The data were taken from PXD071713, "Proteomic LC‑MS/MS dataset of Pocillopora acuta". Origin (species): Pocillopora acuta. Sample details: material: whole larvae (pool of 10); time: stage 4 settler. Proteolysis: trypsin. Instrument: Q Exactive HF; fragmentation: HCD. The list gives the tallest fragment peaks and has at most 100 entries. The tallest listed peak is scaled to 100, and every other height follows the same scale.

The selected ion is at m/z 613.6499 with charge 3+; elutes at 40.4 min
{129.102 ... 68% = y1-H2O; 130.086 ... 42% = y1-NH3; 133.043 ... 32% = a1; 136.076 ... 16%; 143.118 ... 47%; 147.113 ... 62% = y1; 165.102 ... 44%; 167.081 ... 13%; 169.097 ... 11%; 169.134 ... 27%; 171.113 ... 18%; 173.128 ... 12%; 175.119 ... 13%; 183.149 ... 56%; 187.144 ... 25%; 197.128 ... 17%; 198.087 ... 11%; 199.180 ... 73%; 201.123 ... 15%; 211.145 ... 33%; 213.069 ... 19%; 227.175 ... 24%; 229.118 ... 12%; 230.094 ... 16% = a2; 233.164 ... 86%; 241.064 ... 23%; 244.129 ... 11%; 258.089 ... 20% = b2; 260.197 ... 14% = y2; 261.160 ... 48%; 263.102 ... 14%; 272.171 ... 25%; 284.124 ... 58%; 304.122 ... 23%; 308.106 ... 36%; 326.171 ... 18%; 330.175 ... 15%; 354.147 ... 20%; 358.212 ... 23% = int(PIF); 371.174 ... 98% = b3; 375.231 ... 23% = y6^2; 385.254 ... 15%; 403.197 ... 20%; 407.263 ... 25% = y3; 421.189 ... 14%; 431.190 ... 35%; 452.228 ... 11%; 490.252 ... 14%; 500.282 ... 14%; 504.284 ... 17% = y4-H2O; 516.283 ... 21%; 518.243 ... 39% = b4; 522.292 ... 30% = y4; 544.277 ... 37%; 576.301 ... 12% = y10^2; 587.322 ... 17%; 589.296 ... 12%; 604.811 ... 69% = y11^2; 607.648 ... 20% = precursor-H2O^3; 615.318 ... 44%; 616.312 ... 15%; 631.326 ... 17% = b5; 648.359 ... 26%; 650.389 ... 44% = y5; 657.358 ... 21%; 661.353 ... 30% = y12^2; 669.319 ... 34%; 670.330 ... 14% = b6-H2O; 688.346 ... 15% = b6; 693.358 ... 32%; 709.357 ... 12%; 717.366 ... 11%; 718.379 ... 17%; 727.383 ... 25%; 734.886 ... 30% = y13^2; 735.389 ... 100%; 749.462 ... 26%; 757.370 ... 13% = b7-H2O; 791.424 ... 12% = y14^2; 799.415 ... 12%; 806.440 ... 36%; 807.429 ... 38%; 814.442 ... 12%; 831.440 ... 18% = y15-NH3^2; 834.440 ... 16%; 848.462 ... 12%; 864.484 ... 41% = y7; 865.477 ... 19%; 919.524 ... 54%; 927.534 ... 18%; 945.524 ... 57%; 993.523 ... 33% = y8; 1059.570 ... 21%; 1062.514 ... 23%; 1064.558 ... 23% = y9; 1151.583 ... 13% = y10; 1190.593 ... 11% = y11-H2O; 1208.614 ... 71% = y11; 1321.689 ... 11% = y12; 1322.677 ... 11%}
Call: C[Carbamidomethyl]PIFIGSAEDVKDFLK (99%)
PTMs: carbamidomethylation on C1 | Theoretical neutral mass: 1837.9284 Da | Cleavages seen: 14 of 15 | Measured neutral mass: 1837.928 Da | Residues the ladder does not order: C1-P2